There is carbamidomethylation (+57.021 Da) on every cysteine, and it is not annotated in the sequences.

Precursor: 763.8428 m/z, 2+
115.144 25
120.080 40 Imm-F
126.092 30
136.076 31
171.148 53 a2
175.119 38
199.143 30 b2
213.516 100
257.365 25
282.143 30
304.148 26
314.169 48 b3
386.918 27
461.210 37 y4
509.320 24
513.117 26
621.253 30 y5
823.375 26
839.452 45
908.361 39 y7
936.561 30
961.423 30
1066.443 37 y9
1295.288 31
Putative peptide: VVDFSATWCGPCK (0.99)
Precursor mass error: +1.1 ppm
Matched intensity: 37%
Cleavages seen: 6 of 12
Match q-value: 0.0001
From protein: Thioredoxin (TXN, P10599)
Position in protein: 24-36
Taxon: Homo sapiens
Termini: one end was not made by the enzyme

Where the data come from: Sample from Homo sapiens. Conditions of this sample: strain: SGBS; material: differentiating adipocytes (cells); treatment: adipogenic differentiation; extract: acetyl-lysine immunoaffinity enriched peptides. The protein sample was treated with trypsin for digestion. Mass spectrometer used: Q Exactive HF.